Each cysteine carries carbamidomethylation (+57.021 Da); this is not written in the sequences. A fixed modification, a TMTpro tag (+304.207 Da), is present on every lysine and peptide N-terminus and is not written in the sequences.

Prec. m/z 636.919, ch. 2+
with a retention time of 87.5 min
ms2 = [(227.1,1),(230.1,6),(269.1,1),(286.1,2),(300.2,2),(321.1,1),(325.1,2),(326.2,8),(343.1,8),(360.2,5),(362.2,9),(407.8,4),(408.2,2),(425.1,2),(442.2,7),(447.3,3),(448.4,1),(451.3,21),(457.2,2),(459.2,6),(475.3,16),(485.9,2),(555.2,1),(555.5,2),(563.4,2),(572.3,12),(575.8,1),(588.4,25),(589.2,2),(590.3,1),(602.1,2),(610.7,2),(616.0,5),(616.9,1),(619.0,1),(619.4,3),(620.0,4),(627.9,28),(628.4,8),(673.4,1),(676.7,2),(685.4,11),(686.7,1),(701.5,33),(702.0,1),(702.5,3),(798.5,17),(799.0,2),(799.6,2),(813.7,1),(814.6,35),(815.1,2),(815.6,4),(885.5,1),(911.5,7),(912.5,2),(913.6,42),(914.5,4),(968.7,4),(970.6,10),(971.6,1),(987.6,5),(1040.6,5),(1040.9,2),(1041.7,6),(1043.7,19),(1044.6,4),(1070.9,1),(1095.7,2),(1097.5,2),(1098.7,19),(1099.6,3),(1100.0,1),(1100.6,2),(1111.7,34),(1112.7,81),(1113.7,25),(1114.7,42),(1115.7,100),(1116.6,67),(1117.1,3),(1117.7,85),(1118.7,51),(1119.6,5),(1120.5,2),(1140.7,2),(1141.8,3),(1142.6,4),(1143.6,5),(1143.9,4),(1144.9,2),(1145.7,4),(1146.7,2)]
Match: GLLILVGQR (confidence 99%)
Elemental formula: C52[13C]7H106N14[15N]2O14
Share of listed intensity explained: 32%
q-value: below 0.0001
Fragment annotation: 360.2 is y(3), 459.2 is y(4), 230.1 is y(4)^2, 572.3 is y(5), 685.4 is y(6), 798.5 is y(7), 911.5 is y(8), 362.2 is b(1), 475.3 is b(2), 588.4 is b(3), 701.5 is b(4), 814.6 is b(5), 913.6 is b(6), 970.6 is b(7), 1098.7 is b(8), 442.2 is y(4)-NH3, 457.2 is b(2)-H2O, 447.3 is a(2), 343.1 is y(3)-NH3 or y(6)^2, 627.9 is p-H2O^2, 912.5 is y(8) M+1, 914.5 is b(6) M+1, 971.6 is b(7) M+1, 1099.6 is b(8) M+1

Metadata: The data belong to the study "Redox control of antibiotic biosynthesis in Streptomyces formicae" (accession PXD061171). Material from Streptomyces formicae was analysed. The protein sample was treated with trypsin for digestion. Tandem mass spectra were obtained on Orbitrap Eclipse by means of CID fragmentation. The fragment scans are low resolution (about ±0.5 m/z).